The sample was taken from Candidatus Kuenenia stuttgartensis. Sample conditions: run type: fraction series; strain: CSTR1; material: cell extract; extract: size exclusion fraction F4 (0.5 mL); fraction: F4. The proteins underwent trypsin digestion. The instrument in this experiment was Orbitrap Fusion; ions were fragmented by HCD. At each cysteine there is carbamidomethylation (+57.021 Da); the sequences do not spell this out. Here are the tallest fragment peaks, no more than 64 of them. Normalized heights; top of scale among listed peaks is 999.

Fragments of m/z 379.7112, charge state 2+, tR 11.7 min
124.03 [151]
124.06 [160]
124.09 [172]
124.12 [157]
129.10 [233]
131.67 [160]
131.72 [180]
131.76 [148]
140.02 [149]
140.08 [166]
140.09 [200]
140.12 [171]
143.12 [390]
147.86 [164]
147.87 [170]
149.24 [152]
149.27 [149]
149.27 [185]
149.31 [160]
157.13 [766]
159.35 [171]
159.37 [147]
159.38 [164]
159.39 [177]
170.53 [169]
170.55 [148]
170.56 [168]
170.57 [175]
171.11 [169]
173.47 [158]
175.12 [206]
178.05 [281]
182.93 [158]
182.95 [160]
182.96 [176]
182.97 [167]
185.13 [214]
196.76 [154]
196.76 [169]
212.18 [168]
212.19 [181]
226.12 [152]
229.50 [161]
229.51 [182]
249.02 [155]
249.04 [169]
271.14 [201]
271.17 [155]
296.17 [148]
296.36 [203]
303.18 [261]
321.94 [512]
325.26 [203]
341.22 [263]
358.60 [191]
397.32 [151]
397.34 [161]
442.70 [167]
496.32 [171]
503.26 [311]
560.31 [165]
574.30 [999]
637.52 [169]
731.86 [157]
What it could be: {"ALAAEQR": "more likely than not, 80%"}
Neutral mass: 757.408 Da
Explained peaks:
157.13 → a_2
175.12 → y_1
185.13 → b_2
303.18 → y_2
503.26 → y_4
574.30 → y_5